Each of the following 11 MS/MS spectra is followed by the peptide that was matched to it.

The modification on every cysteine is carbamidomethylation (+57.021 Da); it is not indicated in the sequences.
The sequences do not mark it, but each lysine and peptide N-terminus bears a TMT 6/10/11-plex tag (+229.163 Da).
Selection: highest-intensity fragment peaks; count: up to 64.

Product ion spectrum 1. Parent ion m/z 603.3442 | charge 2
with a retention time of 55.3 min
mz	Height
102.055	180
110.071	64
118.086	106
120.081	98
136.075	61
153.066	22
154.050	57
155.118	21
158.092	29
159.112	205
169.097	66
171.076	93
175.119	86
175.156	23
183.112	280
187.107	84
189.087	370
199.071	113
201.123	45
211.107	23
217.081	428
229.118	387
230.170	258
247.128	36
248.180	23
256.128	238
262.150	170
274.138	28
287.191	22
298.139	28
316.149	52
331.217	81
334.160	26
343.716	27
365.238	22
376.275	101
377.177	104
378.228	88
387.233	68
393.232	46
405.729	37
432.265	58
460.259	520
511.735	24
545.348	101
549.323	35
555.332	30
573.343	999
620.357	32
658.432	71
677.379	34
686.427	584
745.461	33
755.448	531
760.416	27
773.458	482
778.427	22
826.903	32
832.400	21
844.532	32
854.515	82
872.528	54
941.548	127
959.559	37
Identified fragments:
mz,ion
118.086,y1
247.128,y2
334.160,y3
331.217,b1
460.259,b2
573.343,b3
686.427,b4
773.458,b5
872.528,b6
959.559,b7
229.118,y2-H2O
316.149,y3-H2O
555.332,b3-H2O
755.448,b5-H2O
854.515,b6-H2O
941.548,b7-H2O
432.265,a2
545.348,a3
658.432,a4
745.461,a5
844.532,a6
159.112,int SV-CO
169.097,int SV-H2O
183.112,int IS-H2O
187.107,int SV
189.087,int SE-CO
199.071,int SE-H2O
201.123,int IS
217.081,int SE
256.128,int SVS-H2O
274.138,int SVS
102.055,imm E
230.170,intact tag
Possible sequences: {"TELISVSEV": "confident, 99%"}
Mods: only the fixed ones
Measured neutral mass: 1204.674 Da

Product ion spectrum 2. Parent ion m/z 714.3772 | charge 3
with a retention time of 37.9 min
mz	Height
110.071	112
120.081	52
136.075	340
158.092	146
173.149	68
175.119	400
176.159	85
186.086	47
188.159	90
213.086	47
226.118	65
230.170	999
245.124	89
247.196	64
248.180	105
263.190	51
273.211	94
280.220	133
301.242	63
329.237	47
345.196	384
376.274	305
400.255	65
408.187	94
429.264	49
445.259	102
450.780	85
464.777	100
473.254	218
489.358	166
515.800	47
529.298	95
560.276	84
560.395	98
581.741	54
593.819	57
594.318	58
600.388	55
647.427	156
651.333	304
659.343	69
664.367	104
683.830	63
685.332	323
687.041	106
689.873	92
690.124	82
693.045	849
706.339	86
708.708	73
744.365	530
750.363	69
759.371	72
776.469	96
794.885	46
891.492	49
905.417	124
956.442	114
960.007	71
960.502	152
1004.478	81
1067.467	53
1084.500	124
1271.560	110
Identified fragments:
mz,ion
376.274,y1
489.358,y2
560.395,y3
647.427,y4
776.469,y5
891.492,y6
693.045,prec-CH4SO^3
708.708,prec-NH3^3
230.170,intact tag
Possible sequences: {"KM(ox)EEEEDESALK": "fairly confident, 90%"}
Mods: oxidation on M2
Measured neutral mass: 2140.110 Da

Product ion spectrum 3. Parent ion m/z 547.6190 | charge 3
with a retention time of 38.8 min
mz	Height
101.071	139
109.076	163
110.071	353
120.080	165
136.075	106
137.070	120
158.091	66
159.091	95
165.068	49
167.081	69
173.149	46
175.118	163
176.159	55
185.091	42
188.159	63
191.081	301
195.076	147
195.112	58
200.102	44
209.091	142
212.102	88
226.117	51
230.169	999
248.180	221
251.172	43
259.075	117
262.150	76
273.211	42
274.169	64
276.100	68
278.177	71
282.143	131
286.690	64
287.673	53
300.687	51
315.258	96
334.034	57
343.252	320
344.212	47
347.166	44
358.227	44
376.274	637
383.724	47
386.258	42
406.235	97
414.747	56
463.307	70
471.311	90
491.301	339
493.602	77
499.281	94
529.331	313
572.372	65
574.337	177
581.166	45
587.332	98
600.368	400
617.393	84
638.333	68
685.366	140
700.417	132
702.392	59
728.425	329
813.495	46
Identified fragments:
mz,ion
376.274,y1
491.301,y2
638.333,y3
343.252,b1
529.331,b2
600.368,b3
728.425,b4
574.337,y3-CH4SO
702.392,y4-CH4SO
315.258,a1
572.372,a3
101.071,imm Q
159.091,imm W
230.169,intact tag
Possible sequences: {"LWAQM(ox)QM(ox)DK": "confident, 99%"}
Mods: oxidation on M5 and oxidation on M7
Measured neutral mass: 1639.835 Da

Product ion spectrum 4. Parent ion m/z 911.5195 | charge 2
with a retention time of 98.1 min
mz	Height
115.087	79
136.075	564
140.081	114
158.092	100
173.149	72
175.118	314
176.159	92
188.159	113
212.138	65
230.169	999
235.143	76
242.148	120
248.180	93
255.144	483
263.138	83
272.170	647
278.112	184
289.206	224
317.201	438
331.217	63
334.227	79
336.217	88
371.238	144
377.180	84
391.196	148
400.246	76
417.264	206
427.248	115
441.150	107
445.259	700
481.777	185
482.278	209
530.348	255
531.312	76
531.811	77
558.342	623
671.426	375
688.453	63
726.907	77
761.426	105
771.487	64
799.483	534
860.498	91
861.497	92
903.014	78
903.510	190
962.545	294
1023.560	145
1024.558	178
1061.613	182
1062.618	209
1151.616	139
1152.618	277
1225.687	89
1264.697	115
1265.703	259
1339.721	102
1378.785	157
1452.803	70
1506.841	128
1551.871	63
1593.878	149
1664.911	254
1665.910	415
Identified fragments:
mz,ion
175.118,y1
272.170,y2
371.238,y3
761.426,y6
860.498,y7
1023.560,y8
1151.616,y9
1264.697,y10
317.201,b1
445.259,b2
558.342,b3
671.426,b4
799.483,b5
962.545,b6
1061.613,b7
158.092,y1-NH3
255.144,y2-NH3
427.248,b2-H2O
289.206,a1
417.264,a2
530.348,a3
771.487,a5
903.014,prec-NH3^2
235.143,int YV-CO
242.148,int QL
263.138,int YV
278.112,int YN
377.180,int VYN
391.196,int QYV
136.075,imm Y
230.169,intact tag
861.497,y7 13C
1024.558,y8 13C
1062.618,b7 13C
Possible sequences: {"SQLLQYVYNLVPR": "confident, 99%"}
Mods: only the fixed ones
Measured neutral mass: 1821.024 Da

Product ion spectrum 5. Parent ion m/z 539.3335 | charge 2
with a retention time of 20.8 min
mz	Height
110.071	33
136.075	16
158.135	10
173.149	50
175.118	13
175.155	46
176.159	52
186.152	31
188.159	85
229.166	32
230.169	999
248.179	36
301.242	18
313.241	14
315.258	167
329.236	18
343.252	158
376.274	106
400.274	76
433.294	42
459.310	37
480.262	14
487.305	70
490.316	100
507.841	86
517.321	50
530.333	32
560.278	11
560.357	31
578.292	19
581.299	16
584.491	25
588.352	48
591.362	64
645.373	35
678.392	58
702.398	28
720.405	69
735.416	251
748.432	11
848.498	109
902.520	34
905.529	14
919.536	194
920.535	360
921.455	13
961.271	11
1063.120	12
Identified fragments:
mz,ion
376.274,y1
433.294,y2
490.316,y3
591.362,y4
678.392,y5
735.416,y6
343.252,b1
400.274,b2
487.305,b3
588.352,b4
645.373,b5
702.398,b6
315.258,a1
459.310,a3
560.357,a4
530.333,prec-H2O^2
230.169,intact tag
Possible sequences: {"LGSTGGK": "confident, 99%"}
Mods: only the fixed ones
Measured neutral mass: 1076.652 Da

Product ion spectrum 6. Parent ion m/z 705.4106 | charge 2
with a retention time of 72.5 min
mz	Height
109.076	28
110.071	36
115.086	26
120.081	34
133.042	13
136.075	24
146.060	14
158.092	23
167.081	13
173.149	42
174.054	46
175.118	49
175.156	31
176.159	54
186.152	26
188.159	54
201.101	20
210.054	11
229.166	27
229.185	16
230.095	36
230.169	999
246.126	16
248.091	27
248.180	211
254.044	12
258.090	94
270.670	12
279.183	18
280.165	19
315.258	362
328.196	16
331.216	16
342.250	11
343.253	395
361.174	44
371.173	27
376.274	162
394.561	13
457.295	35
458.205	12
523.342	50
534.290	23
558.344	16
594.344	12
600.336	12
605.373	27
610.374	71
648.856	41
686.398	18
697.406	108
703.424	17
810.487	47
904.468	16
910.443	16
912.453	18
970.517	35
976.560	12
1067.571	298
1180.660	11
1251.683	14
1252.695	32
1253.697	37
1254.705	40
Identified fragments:
mz,ion
376.274,y1
523.342,y2
610.374,y3
697.406,y4
810.487,y5
970.517,y6
1067.571,y7
534.290,y7^2
343.253,b1
600.336,b3
315.258,a1
371.173,int PCL
458.205,int PCLS
120.081,imm F
133.042,imm C(cam)
230.169,intact tag
Possible sequences: {"IPCLSSFK": "confident, 99%"}
Mods: only the fixed ones
Measured neutral mass: 1408.807 Da

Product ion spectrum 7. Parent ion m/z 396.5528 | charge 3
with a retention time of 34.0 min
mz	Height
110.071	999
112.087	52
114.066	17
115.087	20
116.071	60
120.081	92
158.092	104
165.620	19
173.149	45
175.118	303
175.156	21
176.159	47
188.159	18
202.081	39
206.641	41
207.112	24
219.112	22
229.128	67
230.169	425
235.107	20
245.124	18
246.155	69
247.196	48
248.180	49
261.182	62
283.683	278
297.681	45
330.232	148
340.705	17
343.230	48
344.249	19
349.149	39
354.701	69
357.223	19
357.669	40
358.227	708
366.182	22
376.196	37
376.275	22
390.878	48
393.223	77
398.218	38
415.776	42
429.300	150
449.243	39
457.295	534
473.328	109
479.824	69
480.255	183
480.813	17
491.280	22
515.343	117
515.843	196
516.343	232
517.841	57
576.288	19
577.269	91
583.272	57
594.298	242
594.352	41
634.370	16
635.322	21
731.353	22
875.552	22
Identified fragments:
mz,ion
175.118,y1
246.155,y2
393.223,y3
480.255,y4
594.298,y5
731.353,y6
366.182,y6^2
358.227,b1
457.295,b2
594.352,b3
297.681,b3^2
354.701,b4^2
398.218,b5^2
158.092,y1-NH3
229.128,y2-NH3
376.196,y3-NH3
576.288,y5-H2O
577.269,y5-NH3
357.669,y6-NH3^2
330.232,a1
429.300,a2
390.878,prec-NH3^3
202.081,int NS
207.112,int SF-CO
219.112,int FA
235.107,int SF
349.149,int NSF
110.071,imm H
112.087,imm R-NH3
120.081,imm F
230.169,intact tag
Possible sequences: {"QVHNSFAR": "confident, 99%"}
Mods: only the fixed ones
Measured neutral mass: 1186.637 Da

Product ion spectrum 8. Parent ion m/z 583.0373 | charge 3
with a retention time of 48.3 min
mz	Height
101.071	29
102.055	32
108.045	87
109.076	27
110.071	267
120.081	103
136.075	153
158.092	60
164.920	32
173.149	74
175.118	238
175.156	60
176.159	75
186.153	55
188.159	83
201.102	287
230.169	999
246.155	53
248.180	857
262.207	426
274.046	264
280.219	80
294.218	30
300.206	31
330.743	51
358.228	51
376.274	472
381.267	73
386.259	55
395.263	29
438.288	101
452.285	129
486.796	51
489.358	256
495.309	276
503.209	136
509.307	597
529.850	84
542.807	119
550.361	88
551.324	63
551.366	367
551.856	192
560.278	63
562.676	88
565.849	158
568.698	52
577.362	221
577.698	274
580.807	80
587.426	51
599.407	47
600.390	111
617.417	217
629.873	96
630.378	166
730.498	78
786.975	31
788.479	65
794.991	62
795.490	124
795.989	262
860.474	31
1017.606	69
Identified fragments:
mz,ion
376.274,y1
489.358,y2
617.417,y3
730.498,y4
587.426,b1
294.218,b1^2
395.263,b3^2
452.285,b4^2
1017.606,b5
509.307,b5^2
565.849,b6^2
629.873,b7^2
599.407,y3-H2O
600.390,y3-NH3
386.259,b3-H2O^2
577.362,prec-NH3^3
101.071,imm Q
230.169,intact tag
577.698,prec-NH3^3 13C
Possible sequences: {"KTTNNIQLK": "confident, 99%"}
Mods: only the fixed ones
Measured neutral mass: 1746.090 Da

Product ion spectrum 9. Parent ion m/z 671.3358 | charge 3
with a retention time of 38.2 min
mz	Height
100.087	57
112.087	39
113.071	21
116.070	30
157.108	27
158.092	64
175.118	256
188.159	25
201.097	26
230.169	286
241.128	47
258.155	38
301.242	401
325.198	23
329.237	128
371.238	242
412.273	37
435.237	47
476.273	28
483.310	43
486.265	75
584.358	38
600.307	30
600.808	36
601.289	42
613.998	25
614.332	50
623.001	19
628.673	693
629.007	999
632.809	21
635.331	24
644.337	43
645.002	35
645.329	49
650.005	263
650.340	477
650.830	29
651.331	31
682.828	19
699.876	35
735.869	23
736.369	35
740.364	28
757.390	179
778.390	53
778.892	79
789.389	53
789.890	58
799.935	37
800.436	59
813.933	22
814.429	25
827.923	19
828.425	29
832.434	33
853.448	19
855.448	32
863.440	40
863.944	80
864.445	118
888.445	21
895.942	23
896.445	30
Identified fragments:
mz,ion
175.118,y1
435.237,y3
682.828,y12^2
329.237,b1
476.273,b2
863.440,b7
789.389,b13^2
157.108,y1-H2O
158.092,y1-NH3
258.155,y2-CH4SO
371.238,y3-CH4SO
486.265,y4-CH4SO
601.289,y5-CH4SO
757.390,y6-CH4SO
650.830,y12-CH4SO^2
412.273,b2-CH4SO
483.310,b3-CH4SO
584.358,b4-CH4SO
301.242,a1
650.005,prec-CH4SO^3
112.087,imm R-NH3
230.169,intact tag
650.340,prec-CH4SO^3 13C
651.331,y12-CH4SO^2 13C
789.890,b13^2 13C
Possible sequences: {"VM(ox)ATTGGTNLRDDIM(ox)R": "fairly confident, 90%"}
Mods: oxidation on M2 and oxidation on M15
Measured neutral mass: 2010.986 Da

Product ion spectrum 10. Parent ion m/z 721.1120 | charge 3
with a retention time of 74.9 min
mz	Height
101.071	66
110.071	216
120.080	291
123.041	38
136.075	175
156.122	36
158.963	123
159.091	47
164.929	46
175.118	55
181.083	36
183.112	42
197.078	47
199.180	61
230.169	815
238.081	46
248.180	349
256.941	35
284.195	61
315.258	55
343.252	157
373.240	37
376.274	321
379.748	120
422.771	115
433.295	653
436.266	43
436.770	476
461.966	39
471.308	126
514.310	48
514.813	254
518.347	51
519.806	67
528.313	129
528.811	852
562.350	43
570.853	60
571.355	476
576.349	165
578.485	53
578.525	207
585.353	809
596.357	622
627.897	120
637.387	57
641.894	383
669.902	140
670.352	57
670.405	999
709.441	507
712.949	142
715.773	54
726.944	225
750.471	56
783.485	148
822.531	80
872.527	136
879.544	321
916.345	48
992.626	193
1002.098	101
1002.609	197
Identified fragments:
mz,ion
376.274,y1
433.295,y2
596.357,y3
709.441,y4
822.531,y5
879.544,y6
992.626,y7
379.748,b3^2
872.527,b4
436.770,b4^2
528.811,b6^2
585.353,b7^2
641.894,b8^2
670.405,b9^2
726.944,b10^2
783.485,b11^2
519.806,b6-H2O^2
576.349,b7-H2O^2
373.240,a2
284.195,int LLG
136.075,imm Y
230.169,intact tag
Possible sequences: {"GNKNPSLLGILYGK": "confident, 99%"}
Mods: only the fixed ones
Measured neutral mass: 2160.314 Da

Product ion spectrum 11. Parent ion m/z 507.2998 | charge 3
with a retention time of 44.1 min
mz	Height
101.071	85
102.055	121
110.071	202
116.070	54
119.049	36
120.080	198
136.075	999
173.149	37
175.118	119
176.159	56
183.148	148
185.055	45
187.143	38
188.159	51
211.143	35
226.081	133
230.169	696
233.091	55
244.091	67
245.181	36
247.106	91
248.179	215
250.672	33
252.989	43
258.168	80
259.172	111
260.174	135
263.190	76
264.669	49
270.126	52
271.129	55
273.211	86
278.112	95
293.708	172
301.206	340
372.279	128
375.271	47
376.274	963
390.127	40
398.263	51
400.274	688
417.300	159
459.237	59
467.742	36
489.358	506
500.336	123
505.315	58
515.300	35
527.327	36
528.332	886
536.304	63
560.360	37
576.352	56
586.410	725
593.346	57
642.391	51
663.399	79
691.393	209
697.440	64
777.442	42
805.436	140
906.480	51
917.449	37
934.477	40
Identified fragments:
mz,ion
376.274,y1
489.358,y2
245.181,y2^2
586.410,y3
293.708,y3^2
301.206,b1
400.274,b2
528.332,b3
691.393,b4
805.436,b5
934.477,b6
697.440,y4-H2O
917.449,b6-NH3
273.211,a1
372.279,a2
500.336,a3
663.399,a4
777.442,a5
906.480,a6
183.148,int PL-CO
211.143,int PL
226.081,int NE-H2O
244.091,int NE
278.112,int YN
101.071,imm Q
102.055,imm E
136.075,imm Y
230.169,intact tag
Possible sequences: {"AVQYNEPLK": "confident, 99%"}
Mods: only the fixed ones
Measured neutral mass: 1518.878 Da

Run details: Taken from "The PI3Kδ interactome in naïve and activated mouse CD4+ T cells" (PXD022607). Source species: Mus musculus. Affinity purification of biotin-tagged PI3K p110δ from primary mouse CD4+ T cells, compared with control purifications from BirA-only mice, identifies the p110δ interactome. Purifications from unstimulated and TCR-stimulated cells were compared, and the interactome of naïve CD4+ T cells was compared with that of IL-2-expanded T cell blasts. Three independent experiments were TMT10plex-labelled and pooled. The sample: material: CD4+ T cell blasts; extract: streptavidin affinity purification; mixed: p110δ-AviTag vs control pull-down, unstimulated vs TCR-stimulated. Protein digestion was performed with trypsin. MS/MS on Q Exactive Plus, fragmentation by HCD.